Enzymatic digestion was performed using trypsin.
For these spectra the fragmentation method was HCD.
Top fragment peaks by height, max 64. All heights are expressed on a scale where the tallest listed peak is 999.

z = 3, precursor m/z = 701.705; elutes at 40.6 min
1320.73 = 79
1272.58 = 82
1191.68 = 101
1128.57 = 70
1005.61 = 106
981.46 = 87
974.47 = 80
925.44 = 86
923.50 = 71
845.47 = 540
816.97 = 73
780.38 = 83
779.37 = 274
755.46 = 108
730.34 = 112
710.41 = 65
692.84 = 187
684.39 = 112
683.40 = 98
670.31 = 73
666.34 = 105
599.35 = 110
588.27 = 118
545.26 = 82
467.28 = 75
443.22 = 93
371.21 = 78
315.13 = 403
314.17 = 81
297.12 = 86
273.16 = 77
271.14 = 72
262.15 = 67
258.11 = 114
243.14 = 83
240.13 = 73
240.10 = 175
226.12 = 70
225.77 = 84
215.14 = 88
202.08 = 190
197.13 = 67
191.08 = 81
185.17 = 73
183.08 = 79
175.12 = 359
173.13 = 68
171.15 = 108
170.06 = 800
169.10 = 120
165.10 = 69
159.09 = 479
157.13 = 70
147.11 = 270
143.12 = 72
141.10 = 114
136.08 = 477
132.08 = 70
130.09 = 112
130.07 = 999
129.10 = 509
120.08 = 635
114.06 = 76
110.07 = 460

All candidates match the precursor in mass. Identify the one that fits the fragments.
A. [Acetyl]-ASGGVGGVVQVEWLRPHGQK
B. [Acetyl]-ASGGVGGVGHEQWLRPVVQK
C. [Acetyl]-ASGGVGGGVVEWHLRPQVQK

[Acetyl]-ASGGVGGGVVEWHLRPQVQK, candidate C. Count the b and y ions that match: 6 for A, 7 for B and 12 for C.

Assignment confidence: firm, 99%
Explained peaks: y15^2 (845.47), y1-H2O (129.10), immonium W (159.09), immonium H (110.07), b4 (315.13), y1 (147.11), SGG internal (202.08), b3-H2O (240.10), b3 (258.11), y1-NH3 (130.09), y5 (599.35), y6 (755.46), y8 (1005.61), b9-H2O (666.34), y9 (1191.68), b4-H2O (297.12), y4-NH3^2 (243.14), b2-H2O (183.08), y10 (1320.73), b1 (114.06), y14^2 (816.97), GGVG internal (271.14), y17^2 (923.50), y11^2 (710.41)